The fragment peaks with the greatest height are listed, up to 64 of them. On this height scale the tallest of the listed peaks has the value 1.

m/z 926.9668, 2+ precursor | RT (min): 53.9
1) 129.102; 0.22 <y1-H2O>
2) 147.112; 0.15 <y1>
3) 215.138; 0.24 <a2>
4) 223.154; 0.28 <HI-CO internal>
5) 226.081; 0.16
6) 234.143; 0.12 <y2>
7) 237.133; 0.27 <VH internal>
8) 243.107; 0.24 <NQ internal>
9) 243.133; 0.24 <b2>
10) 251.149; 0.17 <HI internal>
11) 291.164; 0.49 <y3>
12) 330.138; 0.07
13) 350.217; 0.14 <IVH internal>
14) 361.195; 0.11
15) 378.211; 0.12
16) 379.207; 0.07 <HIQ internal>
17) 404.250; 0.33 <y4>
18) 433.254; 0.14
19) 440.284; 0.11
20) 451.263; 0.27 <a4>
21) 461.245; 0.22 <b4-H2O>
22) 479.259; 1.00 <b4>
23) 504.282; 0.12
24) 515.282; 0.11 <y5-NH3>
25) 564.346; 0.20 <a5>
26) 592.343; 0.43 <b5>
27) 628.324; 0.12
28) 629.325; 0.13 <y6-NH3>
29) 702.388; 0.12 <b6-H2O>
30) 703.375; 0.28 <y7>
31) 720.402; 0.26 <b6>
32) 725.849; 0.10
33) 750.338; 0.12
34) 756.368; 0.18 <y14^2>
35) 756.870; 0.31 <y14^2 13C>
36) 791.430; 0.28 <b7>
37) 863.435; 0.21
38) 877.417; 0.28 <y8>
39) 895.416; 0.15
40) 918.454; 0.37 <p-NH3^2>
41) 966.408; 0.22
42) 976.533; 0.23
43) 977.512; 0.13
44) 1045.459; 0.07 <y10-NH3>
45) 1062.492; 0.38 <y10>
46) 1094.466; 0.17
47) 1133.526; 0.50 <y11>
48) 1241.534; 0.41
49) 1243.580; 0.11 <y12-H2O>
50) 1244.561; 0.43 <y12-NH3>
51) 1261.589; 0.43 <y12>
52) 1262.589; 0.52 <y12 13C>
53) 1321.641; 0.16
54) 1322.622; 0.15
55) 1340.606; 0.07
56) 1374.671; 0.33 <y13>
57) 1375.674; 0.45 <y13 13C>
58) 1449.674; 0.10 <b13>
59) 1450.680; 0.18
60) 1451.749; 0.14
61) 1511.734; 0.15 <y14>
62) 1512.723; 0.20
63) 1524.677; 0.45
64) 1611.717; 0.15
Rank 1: EIVHIQAGQC(pam)GNQIGSK
Assignment confidence: 75%
Could also be: something unlisted - 25%

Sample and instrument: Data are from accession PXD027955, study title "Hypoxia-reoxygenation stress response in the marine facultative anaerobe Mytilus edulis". Taxonomy: Mytilus edulis. Recorded for this sample: material: digestive gland mitochondria; extract: phosphoprotein enrichment; treatment: hypoxia-reoxygenation (10 min anoxia, 15 min reoxygenation). Digestion was done with trypsin. Recorded on Q Exactive.